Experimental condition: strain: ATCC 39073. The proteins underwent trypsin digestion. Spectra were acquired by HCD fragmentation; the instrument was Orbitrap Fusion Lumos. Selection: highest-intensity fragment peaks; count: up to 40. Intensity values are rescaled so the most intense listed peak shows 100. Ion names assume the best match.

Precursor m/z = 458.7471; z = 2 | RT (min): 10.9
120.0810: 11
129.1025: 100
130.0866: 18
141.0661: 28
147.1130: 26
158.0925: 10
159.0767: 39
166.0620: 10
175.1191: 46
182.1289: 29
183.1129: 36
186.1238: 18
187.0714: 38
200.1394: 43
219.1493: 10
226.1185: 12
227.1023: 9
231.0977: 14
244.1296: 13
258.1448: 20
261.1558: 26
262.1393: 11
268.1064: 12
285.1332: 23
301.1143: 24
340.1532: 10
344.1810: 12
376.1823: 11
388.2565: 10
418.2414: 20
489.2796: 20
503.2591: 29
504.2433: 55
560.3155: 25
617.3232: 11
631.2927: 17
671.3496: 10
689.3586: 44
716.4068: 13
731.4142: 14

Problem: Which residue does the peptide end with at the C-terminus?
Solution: Residue: arginine (R).

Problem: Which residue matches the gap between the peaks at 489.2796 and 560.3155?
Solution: Taking the difference yields 71.0359, in agreement with alanine (A), residue mass 71.0371.

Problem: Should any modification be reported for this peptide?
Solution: None.

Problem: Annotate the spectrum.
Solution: 175.1191 [y1 +R], 418.2414 [y4 +TAA], 489.2796 [y5 +A], 560.3155 [y6 +A], 689.3586 [y7 +E], 158.0925 [y1-NH3], 671.3496 [y7-H2O], 340.1532 [b3-NH3], 200.1394 [a2], 226.1185 [int AAT-H2O], 244.1296 [int AAT]

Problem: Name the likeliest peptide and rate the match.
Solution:
1. QVEAATAAR 0.99

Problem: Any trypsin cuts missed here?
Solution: No missed sites.

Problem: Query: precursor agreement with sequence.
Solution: Referenced to the computed m/z of 458.7460, the error is +2.5 ppm.

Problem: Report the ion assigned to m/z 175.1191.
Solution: The identity of the m/z 175.1191 peak is y1: the last residue (R), charge 1+.